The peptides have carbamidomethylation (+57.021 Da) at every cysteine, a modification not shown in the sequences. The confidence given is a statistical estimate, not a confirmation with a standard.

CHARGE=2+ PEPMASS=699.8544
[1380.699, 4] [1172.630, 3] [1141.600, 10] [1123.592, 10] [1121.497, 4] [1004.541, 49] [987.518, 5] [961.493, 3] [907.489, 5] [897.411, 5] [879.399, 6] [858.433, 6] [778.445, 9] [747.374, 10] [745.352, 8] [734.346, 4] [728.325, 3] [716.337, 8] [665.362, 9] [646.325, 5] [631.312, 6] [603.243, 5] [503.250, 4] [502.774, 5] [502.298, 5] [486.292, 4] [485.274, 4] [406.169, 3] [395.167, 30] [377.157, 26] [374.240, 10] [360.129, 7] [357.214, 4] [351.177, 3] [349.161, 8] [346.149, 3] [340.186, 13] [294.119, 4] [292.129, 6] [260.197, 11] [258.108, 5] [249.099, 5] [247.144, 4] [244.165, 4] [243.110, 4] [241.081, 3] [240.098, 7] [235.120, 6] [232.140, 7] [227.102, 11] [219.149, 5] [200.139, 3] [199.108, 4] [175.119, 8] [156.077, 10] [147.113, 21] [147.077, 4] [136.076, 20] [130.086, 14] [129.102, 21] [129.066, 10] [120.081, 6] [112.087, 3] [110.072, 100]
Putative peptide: EQHPELYQNLK
How sure: 99%
Molecular formula: C62H95N17O20
Precursor mass error: +0.2 ppm
Bond coverage: 9 of 10
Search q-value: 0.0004
Matched peaks: H immonium (110.072); y1-H2O (129.102); y1-NH3 (130.086); Y immonium (136.076); y1 (147.113); internal PE-CO (199.108); internal PE (227.102); internal HP (235.120); b2-H2O (240.098); b2-NH3 (241.081); internal QN (243.110); b2 (258.108); y2 (260.197); internal YQ (292.129); internal PEL (340.186); y3-NH3 (357.214); y3 (374.240); b3-H2O (377.157); b3 (395.167); internal YQN (406.169); y4-NH3 (485.274); y4 (502.298); y8++ (502.774); internal PELY (503.250); internal PELYQ (631.312); y5 (665.362); b6-H2O (716.337); b6 (734.346); internal PELYQN (745.352); y6 (778.445); b7-H2O (879.399); b7 (897.411); y7 (907.489); y8-NH3 (987.518); y8 (1004.541); b9-H2O (1121.497); y9-H2O (1123.592); y9 (1141.600)

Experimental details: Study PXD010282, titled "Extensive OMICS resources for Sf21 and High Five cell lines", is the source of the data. Species listed for the study: Spodoptera frugiperda and Trichoplusia ni. The protease here was trypsin. Fragments with a clear isotope pattern were recalculated as singly charged ions.